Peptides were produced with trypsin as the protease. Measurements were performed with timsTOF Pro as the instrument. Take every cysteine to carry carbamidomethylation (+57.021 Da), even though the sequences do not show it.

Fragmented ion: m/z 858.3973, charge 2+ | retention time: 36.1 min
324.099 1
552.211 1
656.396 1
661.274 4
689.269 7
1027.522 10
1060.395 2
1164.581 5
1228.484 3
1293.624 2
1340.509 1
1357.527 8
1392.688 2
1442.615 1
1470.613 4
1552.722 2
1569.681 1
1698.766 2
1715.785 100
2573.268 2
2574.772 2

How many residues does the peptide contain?
A total of 14 residues.

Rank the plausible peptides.
YCVEHPNCPAELVK
Confidence in the match: firm, 99%

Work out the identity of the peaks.
324.099 b2
552.211 b4
656.396 y6
661.274 a5
689.269 b5
1027.522 y9
1060.395 b8
1164.581 y10
1228.484 b10
1293.624 y11
1340.509 b11-17
1357.527 b11
1392.688 y12
1442.615 a12
1470.613 b12
1552.722 y13
1569.681 b13
1715.785 precursor

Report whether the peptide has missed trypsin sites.
It has none.